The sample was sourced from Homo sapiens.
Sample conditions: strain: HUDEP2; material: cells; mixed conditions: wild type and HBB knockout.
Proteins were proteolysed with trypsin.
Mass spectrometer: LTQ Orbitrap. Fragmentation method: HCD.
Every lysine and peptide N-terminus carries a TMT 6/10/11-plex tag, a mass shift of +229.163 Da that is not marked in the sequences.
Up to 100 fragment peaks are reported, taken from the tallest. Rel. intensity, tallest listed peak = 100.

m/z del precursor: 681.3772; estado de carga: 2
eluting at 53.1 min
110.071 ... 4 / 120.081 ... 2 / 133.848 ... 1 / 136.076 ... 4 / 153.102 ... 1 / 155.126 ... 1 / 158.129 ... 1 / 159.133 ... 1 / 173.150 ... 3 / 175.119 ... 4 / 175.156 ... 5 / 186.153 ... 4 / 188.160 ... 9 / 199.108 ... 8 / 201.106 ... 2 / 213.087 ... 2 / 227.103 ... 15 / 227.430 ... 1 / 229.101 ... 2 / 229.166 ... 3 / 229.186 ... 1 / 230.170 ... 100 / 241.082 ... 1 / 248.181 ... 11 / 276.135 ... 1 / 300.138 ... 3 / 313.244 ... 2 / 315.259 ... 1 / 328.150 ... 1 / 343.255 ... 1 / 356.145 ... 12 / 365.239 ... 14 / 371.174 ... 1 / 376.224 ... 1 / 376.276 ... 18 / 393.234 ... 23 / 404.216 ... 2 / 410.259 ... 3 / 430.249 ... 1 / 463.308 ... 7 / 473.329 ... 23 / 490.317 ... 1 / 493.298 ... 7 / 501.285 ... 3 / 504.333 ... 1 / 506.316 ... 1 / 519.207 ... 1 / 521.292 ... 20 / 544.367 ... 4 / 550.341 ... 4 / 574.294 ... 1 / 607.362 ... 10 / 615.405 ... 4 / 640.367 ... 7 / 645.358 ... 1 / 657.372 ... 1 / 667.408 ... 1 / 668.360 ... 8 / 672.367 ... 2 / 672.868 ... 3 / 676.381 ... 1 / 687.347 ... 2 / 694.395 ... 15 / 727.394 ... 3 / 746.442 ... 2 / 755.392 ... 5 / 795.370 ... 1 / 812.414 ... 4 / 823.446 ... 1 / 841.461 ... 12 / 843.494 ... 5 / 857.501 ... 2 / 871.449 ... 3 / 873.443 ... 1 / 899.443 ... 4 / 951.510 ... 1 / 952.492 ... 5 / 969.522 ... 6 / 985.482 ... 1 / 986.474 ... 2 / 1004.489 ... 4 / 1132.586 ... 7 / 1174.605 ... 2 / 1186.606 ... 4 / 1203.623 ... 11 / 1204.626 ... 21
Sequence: YQFSGSSK (prob. 0.99)
Mods: only the fixed ones
Matched intensity: 57%
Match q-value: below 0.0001
Fragment matches:
imm. F 120.081
imm. Y 136.076
cleaved tag 230.170
a1 365.239
y1 376.276
b1 393.234
y2 463.308
a2 493.298
b2 521.292
y3 550.341
y4 607.362
a3 640.367
b3 668.360
precursor-H2O++ 672.367
precursor-NH3++ 672.868
y5-H2O 676.381
y5 694.395
a4 727.394
b4 755.392
b5 812.414
y6-H2O 823.446
y6 841.461
a6 871.449
b6 899.443
y7-H2O 951.510
y7-NH3 952.492
y7 969.522
b7 986.474